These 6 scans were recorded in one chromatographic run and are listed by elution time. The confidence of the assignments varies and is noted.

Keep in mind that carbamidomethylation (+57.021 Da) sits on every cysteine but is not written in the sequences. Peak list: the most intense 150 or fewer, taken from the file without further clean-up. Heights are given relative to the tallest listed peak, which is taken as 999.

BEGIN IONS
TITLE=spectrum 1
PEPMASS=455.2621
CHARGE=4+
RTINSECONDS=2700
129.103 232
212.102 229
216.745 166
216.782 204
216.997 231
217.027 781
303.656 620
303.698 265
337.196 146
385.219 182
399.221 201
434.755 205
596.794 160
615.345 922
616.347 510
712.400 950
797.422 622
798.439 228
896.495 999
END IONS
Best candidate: KAHPYSIVIPPPNVTGK - probable, 90%
PTMs: none
Elemental formula: C85H136N22O22
Calculated mass: 1817.0200 Da
Protein: Valine--tRNA ligase (valS, A0AAX1K2X7)
Order taken from the database: K1-H3, P4-I7, I9-P10, P12-K17
Interpreted peaks:
b8 896.495
y7 712.400
y6 615.345
b7 797.422
y6 M+1 616.347
y1-18 129.103
int PN 212.102
b7(2+) 399.221
b3 337.196

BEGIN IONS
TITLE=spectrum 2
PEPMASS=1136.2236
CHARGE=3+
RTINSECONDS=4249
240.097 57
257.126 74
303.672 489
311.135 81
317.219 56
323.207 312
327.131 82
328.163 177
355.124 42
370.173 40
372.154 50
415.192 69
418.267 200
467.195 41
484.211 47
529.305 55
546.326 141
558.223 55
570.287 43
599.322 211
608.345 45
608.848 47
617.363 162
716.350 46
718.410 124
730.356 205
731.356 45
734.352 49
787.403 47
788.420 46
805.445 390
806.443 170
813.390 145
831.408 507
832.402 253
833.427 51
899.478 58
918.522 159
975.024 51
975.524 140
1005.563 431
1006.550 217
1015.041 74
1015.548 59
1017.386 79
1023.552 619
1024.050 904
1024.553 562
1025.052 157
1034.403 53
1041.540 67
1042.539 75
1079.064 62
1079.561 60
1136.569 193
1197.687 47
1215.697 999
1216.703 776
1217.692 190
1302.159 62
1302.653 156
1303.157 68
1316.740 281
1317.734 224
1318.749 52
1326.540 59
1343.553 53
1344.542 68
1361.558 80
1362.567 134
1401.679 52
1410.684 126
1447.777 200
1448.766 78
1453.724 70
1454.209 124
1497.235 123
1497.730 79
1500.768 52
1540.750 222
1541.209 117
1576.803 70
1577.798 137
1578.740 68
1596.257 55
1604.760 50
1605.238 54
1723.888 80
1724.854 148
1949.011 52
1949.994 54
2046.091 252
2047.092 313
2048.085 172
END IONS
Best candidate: AQQSSSSQSNNNQPPKFEMTPISLSTAQTVAK - confident, 99%
PTMs: none
Elemental formula: C142H232N42O53S
Calculated mass: 3405.6471 Da
Protein: ABC transporter permease (IGS65_002785, A0AAX1K4W8)
Order taken from the database: A1-Q3, S5-Q8, S9-Q13, P15-K16, P21-I22, V30-K32
Interpreted peaks:
y12 1215.697
y19(2+) M+1 1024.050
y12 M+1 1216.703
y19(2+) 1023.552
y19(2+) M+2 1024.553
y10 1005.563
y8 805.445
y19 M+1 2047.092
int PPK 323.207
y13 1316.740
y19 2046.091
y13 M+1 1317.734
int PPKFE 599.322
int PPKFEM 730.356
y4 418.267
y14 1447.777
b3 328.163
y19 M+2 2048.085
y8 M+1 806.443
y6 617.363
y9 918.522
y19(2+) M+3 1025.052
y24(2+) M+1 1302.653
y5 546.326
y7 718.410
b3-17 311.135
y16 1723.888
b13 1361.558
int QQ 257.126
y19-17(2+) 1015.041
y15 1576.803
b4 415.192
y24(2+) M+2 1303.157
b13-17 1344.542
y24(2+) 1302.159
y20-17(2+) 1079.064
y20-17(2+) M+1 1079.561
y19-17(2+) M+1 1015.548
y3 317.219
y5-17 529.305
b13-18 1343.553
y13 M+2 1318.749
y18 1949.011
y18(2+) 975.024
int PKFEMT 734.352
b5-18 484.211
y12-18 1197.687
y12(2+) M+1 608.848
y8-17 788.420
y12(2+) 608.345
int PPKFEM M+1 731.356

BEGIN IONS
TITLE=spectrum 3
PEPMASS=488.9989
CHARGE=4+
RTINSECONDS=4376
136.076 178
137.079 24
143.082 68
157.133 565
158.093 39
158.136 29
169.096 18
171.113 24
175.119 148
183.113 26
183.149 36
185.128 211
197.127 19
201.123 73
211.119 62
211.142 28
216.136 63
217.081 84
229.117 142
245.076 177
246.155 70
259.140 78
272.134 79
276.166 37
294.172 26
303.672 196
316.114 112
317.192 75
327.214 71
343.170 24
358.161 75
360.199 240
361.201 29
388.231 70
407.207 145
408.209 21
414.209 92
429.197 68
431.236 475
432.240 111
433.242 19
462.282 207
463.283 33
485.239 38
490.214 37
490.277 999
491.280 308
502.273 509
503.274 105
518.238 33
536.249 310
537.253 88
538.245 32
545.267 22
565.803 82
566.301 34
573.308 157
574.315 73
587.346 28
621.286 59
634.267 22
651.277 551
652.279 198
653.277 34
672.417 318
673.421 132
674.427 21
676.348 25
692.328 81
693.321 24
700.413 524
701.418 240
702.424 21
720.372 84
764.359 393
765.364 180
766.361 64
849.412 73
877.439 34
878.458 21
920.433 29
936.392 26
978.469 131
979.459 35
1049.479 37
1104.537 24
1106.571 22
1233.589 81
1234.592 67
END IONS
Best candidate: AIIDEAFSKEEFAAAARN - confident, 99%
PTMs: none
Elemental formula: C86H133N23O29
Calculated mass: 1951.9640 Da
Protein: L-lactate dehydrogenase (ldh, P26283)
Order taken from the database: A1-I2, I3-S8, A16-N18
Interpreted peaks:
a2 157.133
y5 502.273
y4 431.236
y3 360.199
b2 185.128
y6 573.308
y9 978.469
int DEA 316.114
y4 M+1 432.240
y5 M+1 503.274
y4-17 414.209
y7 720.372
b11 1233.589
y2-17 272.134
int IDE 358.161
y8 849.412
y6 M+1 574.315
int IDEA 429.197
b11 M+1 1234.592
y5-17 485.239
y3 M+1 361.201
a2 M+1 158.136
b10 1104.537
y3-17 343.170
y10-17(2+) 545.267
y10 1106.571
y4 M+2 433.242

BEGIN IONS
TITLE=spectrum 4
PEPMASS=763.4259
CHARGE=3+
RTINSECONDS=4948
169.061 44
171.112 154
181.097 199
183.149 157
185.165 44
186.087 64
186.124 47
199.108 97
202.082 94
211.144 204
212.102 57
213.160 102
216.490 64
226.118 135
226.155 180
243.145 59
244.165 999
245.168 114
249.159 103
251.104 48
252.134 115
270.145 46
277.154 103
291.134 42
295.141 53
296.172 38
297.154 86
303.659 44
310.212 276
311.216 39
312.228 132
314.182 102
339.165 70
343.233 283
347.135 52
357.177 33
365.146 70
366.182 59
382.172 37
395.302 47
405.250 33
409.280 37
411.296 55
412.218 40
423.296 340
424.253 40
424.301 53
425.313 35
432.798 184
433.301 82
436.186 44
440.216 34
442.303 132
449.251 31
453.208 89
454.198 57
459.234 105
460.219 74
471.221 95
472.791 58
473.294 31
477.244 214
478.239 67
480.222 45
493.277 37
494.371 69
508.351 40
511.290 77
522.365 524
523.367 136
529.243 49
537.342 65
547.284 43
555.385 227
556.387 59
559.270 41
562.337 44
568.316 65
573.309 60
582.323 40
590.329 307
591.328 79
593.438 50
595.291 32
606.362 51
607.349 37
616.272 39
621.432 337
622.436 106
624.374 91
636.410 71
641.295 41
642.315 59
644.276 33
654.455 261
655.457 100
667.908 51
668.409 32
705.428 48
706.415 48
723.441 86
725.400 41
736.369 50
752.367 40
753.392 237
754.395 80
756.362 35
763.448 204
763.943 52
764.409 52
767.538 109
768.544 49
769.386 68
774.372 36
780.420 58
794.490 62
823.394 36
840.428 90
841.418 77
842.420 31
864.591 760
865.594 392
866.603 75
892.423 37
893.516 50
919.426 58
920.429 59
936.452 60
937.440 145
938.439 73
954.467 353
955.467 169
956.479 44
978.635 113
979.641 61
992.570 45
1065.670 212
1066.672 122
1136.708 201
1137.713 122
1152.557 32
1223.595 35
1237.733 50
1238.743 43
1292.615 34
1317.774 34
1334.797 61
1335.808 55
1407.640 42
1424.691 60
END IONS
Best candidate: ANKYLYSNPTASNPLVLVVPK - confident, 99%
PTMs: none
Elemental formula: C106H170N26O30
Calculated mass: 2287.2576 Da
Order taken from the database: A1-N2, P9-T10, P20-K21
Interpreted peaks:
y2 244.165
y8 864.591
int PLVLV 522.365
y8 M+1 865.594
b8 954.467
int PLVL 423.296
int PLVLVV 621.432
b5 590.329
y3 343.233
int PLV 310.212
y6 654.455
b6 753.392
y5 555.385
b4 477.244
y10 1065.670
int PL 211.144
y11 1136.708
int PT-18 181.097
y8(2+) 432.798
y2-18 226.155
b8 M+1 955.467
int PL-28 183.149
int PT-28 171.112
b8-17 937.440
int PLVLV M+1 523.367
y4 442.303
int VLV 312.228
y10 M+1 1066.672
y11 M+1 1137.713
int PTA-18 252.134
y2 M+1 245.168
y9 978.635
y7 767.538
int PLVLVV M+1 622.436
b4-18 459.234
int YL-28 249.159
int YL 277.154
int LV 213.160
b3 314.182
y6 M+1 655.457
int PT 199.108
int PTASN 471.221
int SN 202.082
b7 840.428
b3-17 297.154
y8(2+) M+1 433.301
b6 M+1 754.395
b5 M+1 591.328
y8 M+2 866.603
b4-17 460.219
b8-17 M+1 938.439
int YSN 365.146
int KYLY 568.316
b2 186.087
y9 M+1 979.641
y13 1334.797
b8-18 936.452
b13 1424.691
y5 M+1 556.387
int NK 243.145
int NP 212.102
int VLVV 411.296
y13 M+1 1335.808
int PLVL M+1 424.301
int YSN-18 347.135
y13(2+) 667.908
b6-17 736.369
y7 M+1 768.544
int YS 251.104
int PTA 270.145
a5 562.337
int LV-28 185.165
b2-17 169.061
b13-17 1407.640
a6 725.400
int SNPL 412.218
int NPLV 424.253
b14-18(2+) 752.367
int PLV M+1 311.216
b3-18 296.172
int LVVP 409.280
b7-17 823.394
int LVLV 425.313
b11 1223.595
int YLY 440.216
y13-17 1317.774
b12-18 1292.615
int KYL 405.250
int PTAS 357.177
y13(2+) M+1 668.409
b10 1152.557
a4 449.251

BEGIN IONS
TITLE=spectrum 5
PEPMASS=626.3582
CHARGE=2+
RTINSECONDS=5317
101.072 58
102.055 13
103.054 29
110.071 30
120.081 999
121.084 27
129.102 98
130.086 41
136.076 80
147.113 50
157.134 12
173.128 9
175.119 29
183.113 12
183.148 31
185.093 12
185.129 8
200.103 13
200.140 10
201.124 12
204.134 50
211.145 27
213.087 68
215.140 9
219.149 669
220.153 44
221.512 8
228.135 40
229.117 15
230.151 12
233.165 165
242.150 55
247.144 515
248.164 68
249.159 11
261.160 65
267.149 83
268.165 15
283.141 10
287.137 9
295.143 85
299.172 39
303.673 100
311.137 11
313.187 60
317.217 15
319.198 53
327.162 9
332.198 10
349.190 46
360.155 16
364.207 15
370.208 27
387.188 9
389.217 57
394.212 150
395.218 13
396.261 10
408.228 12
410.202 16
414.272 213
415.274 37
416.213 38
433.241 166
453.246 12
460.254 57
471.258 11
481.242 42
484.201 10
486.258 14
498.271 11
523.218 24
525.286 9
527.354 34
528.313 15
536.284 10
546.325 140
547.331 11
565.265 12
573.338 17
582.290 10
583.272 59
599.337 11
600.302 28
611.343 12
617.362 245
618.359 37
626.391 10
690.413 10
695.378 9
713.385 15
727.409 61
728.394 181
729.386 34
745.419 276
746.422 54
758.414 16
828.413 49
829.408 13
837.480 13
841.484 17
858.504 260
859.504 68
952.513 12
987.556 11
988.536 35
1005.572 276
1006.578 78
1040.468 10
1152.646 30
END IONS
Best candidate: VFFLQALNATK - confident, 99%
PTMs: none
Elemental formula: C60H94N14O15
Calculated mass: 1250.7023 Da
Protein: Beta sliding clamp (dnaN, A0AAX1K1D9)
Order taken from the database: none
Interpreted peaks:
F immonium 120.081
a2 219.149
b2 247.144
y9 1005.572
y7 745.419
y8 858.504
y6 617.362
y7-17 728.394
y4 433.241
int FL-28 233.165
b3 394.212
y5 546.325
y1-18 129.102
int FF 295.143
int FF-28 267.149
y9 M+1 1006.578
y8 M+1 859.504
y2 248.164
int FL 261.160
y7-18 727.409
int LQA 313.187
Q immonium 101.072
int FLQ 389.217
int FLQA 460.254
int LQ 242.150
y7 M+1 746.422
y3 319.198
y1 147.113
a2 M+1 220.153
y1-17 130.086
int LN 228.135
int ALN 299.172
y4-17 416.213
y10 1152.646
int ALNA 370.208
F immonium M+1 121.084
y8-17 841.484
y5-18 528.313
y7-18(2+) 364.207
b3 M+1 395.218
int QA 200.103
int AL-28 157.134
int FFL 408.228
y2-18 230.151
y9-18 987.556
y5 M+1 547.331
int FFLQ 536.284
int LN-28 200.140
int NAT 287.137
int AL 185.129

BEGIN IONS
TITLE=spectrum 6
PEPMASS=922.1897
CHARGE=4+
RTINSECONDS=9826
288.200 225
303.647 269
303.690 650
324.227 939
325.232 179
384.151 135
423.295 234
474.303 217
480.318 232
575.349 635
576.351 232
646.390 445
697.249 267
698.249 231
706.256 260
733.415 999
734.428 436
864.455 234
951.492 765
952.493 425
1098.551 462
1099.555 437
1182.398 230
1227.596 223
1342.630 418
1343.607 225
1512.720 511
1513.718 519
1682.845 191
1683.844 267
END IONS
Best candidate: WAGMCGEM[Oxidation]AGDQTAVPLLVGIGLDEFSMSATSVLR - possible, 45%; alternatively WAGM[Oxidation]CGEMAGDQTAVPLLVGIGLDEFSMSATSVLR - possible, 45%
Protein: Phosphoenolpyruvate-protein phosphotransferase (ptsI, P45595)
Interpreted peaks (first sequence):
y7 733.415
int PLL 324.227
y9 951.492
y5 575.349
y14 M+1 1513.718
y14 1512.720
y10 1098.551
y6 646.390
y10 M+1 1099.555
y9 M+1 952.493
y12 1342.630
y16 M+1 1683.844
int VPLL 423.295
y8 864.455
int PLLVG 480.318
y5 M+1 576.351
b11 1182.398
y2 288.200
y11 1227.596
y4 474.303
y16 1682.845
int PLL M+1 325.232

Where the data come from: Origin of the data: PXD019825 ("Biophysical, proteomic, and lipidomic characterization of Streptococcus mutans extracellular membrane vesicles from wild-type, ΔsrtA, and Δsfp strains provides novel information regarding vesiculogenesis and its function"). Taxonomy: Streptococcus mutans serotype C. Recorded for this sample: material: cytoplasmic membrane; medium: Terleckyj defined medium; genotype: wild type. Proteins were cut into peptides with trypsin. These spectra were measured on Q Exactive HF.